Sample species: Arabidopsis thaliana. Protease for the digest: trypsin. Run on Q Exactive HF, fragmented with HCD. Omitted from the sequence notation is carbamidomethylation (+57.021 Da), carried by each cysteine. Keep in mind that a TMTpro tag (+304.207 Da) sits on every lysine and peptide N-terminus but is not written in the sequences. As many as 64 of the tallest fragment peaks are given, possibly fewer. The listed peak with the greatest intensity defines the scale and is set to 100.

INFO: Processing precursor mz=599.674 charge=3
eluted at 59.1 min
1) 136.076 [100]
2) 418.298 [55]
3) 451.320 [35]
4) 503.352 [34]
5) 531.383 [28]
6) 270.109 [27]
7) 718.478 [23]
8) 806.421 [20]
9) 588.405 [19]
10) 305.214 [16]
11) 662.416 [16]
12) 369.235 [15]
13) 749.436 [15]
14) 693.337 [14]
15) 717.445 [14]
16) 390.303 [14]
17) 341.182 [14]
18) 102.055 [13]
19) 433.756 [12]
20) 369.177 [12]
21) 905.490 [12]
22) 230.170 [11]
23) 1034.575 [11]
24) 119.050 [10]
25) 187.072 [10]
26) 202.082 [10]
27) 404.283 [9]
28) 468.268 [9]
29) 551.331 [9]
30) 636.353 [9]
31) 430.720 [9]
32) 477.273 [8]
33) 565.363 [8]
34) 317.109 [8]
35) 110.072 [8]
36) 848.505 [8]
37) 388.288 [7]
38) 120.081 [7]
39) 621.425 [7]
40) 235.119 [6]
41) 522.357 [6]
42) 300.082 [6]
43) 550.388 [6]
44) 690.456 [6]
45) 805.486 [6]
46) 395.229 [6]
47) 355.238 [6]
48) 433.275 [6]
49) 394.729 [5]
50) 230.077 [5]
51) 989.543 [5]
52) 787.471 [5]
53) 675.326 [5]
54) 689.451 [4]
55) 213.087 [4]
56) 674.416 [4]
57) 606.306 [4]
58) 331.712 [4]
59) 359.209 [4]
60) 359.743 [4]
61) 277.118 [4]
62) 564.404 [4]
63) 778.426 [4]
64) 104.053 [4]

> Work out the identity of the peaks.
imm. E = 102.055, imm. M = 104.053, intact tag = 305.214, y3++ = 331.712, y1+ = 451.320, y2+ = 565.363, b3+ = 606.306, y3+ = 662.416, b4-H2O+ = 675.326, b4+ = 693.337, a5+ = 778.426, b5+ = 806.421, b6+ = 905.490

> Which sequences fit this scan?
EGDSLVVMPNK
Match probability: 99%

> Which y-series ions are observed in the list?
y1, y2 and y3.